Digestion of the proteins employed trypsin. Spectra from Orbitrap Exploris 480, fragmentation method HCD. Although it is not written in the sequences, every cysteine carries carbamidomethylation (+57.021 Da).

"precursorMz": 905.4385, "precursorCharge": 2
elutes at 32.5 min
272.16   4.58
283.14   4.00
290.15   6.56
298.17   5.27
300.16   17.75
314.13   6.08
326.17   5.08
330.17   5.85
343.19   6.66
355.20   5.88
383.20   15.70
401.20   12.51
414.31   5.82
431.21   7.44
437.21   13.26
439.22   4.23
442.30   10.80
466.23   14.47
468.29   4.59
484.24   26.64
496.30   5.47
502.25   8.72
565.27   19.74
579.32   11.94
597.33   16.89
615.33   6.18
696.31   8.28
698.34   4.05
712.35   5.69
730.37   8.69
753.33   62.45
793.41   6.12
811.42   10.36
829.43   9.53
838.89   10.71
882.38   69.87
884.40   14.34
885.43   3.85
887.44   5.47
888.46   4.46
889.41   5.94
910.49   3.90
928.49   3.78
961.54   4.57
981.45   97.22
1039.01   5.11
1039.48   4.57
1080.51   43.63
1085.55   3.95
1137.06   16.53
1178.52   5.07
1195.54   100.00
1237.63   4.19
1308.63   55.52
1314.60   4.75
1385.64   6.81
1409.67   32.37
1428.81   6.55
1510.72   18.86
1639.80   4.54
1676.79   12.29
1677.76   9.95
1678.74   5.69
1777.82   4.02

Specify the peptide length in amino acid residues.
Residues: 16.

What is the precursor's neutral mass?
Applying (m/z − 1.00728) × 2 yields 1808.862 Da.

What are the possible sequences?
GLETTLDVVEGMQFDR (prob. 0.99)

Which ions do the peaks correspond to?
y10: 1195.54
y8: 981.45
y7: 882.38
y6: 753.33
y11: 1308.63
y9: 1080.51
y12: 1409.67
b5-H2O: 484.24
y4: 565.27
y13: 1510.72
b3: 300.16
b6-H2O: 597.33
y3: 437.21
b4: 401.20
b8-H2O: 811.42
b8: 829.43
b5: 502.25
b7: 730.37
internal TTLD: 431.21
y2: 290.15
internal TLD: 330.17
b7-H2O: 712.35
y10-NH3: 1178.52
a3: 272.16
b9-H2O: 910.49
b9: 928.49
Probably mixed in: KLTVPVWITPGHADDTVTMSLGYGR, 3+, precursor 905.47. Ions: b4 442.30, y12 1314.60, y13 1385.64, y17 1777.82